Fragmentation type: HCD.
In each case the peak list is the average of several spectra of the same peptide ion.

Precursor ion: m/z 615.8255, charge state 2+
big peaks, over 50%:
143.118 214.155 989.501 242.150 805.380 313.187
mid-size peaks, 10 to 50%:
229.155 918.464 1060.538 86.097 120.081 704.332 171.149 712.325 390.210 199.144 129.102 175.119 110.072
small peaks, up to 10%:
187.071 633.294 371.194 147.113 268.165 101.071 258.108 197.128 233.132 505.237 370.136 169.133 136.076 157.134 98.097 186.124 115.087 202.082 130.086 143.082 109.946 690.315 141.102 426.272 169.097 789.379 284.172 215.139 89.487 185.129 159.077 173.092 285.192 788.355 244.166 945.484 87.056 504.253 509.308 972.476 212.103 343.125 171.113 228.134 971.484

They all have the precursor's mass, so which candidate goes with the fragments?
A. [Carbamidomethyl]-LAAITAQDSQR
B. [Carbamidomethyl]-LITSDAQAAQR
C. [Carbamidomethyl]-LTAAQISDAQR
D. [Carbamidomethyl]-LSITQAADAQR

Pick A, [Carbamidomethyl]-LAAITAQDSQR. Per candidate, the matched b and y ions number 13 for A, 3 for B, 3 for C and 3 for D.

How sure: near certain
Matched peaks: L/I immonium at 86.10; Q immonium at 101.07; int(AA-CO) at 115.09; int(AA) at 143.08; a1 at 143.12; int(AI-CO) at 157.13; b1 at 171.11; int(TA) at 173.09; y1 at 175.12; int(AI) at 185.13; int(IT-H2O) at 197.13; a2 at 214.16; int(IT) at 215.14; b2 at 242.15; a3 at 285.19; b3 at 313.19; y3 at 390.21; b4 at 426.27; y4 at 505.24; b5-H2O at 509.31; y5 at 633.29; y6 at 704.33; y7-NH3 at 788.36; y7 at 805.38; y8 at 918.46; y9-H2O at 971.48; y9-NH3 at 972.48; y9 at 989.50; y10 at 1060.54